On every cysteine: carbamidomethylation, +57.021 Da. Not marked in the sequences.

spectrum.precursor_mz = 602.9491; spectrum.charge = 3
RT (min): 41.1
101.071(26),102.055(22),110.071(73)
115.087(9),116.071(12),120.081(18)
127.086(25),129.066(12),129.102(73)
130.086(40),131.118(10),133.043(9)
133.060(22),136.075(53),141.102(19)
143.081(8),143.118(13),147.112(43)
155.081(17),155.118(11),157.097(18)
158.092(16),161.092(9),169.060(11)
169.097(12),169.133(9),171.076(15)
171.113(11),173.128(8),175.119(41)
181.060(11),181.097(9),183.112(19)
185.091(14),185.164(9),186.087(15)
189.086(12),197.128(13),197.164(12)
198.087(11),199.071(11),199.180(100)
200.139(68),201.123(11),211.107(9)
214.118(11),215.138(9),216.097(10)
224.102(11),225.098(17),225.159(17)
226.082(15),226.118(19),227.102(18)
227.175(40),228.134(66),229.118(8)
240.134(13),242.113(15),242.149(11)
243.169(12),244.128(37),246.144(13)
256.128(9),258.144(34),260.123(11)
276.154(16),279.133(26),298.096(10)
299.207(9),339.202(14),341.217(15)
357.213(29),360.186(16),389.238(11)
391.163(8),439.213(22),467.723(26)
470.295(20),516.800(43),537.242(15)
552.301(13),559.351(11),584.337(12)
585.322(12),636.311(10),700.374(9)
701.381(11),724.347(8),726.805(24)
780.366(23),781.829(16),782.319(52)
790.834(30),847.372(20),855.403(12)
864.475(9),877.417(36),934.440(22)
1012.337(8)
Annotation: 147.112 y1 +K, 276.154 y2 +E, 389.238 y3 +I, 552.301 y4 +Y, 855.403 y7 +STD, 726.805 y12^2, 790.834 y13^2 +Q, 847.372 y14^2 +L, 227.175 b2 +IL, 129.102 y1-H2O, 130.086 y1-NH3, 258.144 y2-H2O, 781.829 y13-H2O^2, 782.319 y13-NH3^2, 199.180 a2, 101.071 imm(Q), 102.055 imm(E), 110.071 imm(H), 133.043 imm(C(cam)), 136.075 imm(Y)
Match: ILQNADCHSTDYIEK 99%
Precursor mass error: +0.0 ppm
Explained intensity: 35%
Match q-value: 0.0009

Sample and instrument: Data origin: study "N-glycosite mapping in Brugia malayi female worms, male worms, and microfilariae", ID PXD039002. This sample is of Brugia malayi origin. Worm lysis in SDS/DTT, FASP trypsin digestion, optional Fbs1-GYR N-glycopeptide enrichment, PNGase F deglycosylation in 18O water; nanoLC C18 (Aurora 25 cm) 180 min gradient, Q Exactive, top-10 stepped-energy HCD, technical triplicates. Conditions of this sample: material: microfilariae; time: microfilariae; treatment: PNGase F deglycosylation in 18O water; extract: total tryptic peptides (no enrichment). Proteolysis was carried out with trypsin. Instrument: Q Exactive (fragmentation by HCD).